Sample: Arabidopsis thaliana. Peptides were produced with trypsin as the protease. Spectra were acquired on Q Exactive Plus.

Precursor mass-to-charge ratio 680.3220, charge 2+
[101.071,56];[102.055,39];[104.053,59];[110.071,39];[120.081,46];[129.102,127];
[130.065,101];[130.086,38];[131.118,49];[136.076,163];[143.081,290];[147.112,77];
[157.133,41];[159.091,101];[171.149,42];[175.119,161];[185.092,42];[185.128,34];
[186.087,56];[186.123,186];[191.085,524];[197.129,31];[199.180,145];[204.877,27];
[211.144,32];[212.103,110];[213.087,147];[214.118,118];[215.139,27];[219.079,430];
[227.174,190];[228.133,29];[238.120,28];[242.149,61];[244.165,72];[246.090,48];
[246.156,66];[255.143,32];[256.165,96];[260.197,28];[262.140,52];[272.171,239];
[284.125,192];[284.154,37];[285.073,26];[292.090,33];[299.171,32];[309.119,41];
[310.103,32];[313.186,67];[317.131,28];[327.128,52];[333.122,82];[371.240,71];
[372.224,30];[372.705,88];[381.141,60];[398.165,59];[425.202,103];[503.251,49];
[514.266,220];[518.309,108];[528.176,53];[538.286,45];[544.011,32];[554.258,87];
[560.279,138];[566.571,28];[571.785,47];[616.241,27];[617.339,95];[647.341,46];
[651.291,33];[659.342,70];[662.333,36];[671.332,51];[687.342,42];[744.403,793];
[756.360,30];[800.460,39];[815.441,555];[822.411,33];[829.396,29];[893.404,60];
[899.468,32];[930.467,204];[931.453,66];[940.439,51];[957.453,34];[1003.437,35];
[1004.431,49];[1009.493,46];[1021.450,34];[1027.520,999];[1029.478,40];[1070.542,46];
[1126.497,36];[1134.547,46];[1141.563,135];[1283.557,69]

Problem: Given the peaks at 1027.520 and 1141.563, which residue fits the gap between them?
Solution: Between the peaks lies a gap of 114.043, matching asparagine (N), for which the residue mass is 114.043.

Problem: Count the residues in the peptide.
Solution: Residue count: 12.

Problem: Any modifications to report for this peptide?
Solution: None to report.

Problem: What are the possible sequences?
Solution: SMNPDAPEFVPR
Confidence: 0.99

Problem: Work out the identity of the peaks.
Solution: {"E immonium": 102.055, "M immonium": 104.053, "F immonium": 120.081, "y1": 175.119, "int PD-CO": 185.092, "a2": 191.085, "int VP": 197.129, "int NP": 212.103, "int PD": 213.087, "b2": 219.079, "int MN": 246.090, "y2-NH3": 255.143, "y2": 272.171, "int PDA": 284.125, "int NPD": 327.128, "b3": 333.122, "y3": 371.240, "y6 2+": 372.705, "int NPDA": 398.165, "y9 2+": 514.266, "y4": 518.309, "b5-NH3": 528.176, "b6": 616.241, "y6": 744.403, "y7": 815.441, "y8": 930.467, "y9": 1027.520, "y10": 1141.563}

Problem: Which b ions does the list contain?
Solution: b2, b3 and b6.